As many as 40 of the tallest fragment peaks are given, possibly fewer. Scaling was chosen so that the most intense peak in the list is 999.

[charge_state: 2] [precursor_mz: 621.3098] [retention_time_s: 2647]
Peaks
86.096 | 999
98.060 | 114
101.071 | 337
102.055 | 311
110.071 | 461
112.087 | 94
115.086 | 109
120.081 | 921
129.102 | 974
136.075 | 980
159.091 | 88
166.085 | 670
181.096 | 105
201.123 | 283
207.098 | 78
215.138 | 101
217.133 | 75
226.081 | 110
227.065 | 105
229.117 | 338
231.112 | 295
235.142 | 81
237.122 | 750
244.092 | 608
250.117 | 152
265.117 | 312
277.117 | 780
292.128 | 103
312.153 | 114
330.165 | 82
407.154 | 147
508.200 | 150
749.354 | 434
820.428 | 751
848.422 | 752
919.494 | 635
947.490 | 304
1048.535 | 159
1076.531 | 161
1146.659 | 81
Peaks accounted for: y1 = 166.085, b7 = 749.354, b8 = 848.422, b9 = 947.490, b10 = 1076.531, y2-H2O = 277.117, a2 = 235.142, a8 = 820.428, a9 = 919.494, a10 = 1048.535, imm(E) = 102.055, imm(R-NH3) = 112.087, imm(F) = 120.081, imm(Y) = 136.075
Proposed peptide: VYRDGTGVVEF
Est. probability: 90%
Elemental formula: C56H84N14O18 | Calculated mass: 1240.6088 Da | Precursor mass error: -3.0 ppm | Explained intensity: 50% | Backbone bonds with an ion: 4 of 10 | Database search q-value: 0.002 | Protein: Serine/arginine-rich splicing factor 1 (SRSF1, Q07955) | Location: 152-162 | Organism: Homo sapiens | Observed mass: 1240.605 Da

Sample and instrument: Material from Homo sapiens was analysed. The peptides were not produced by a protease digestion step. The instrument used was Q Exactive.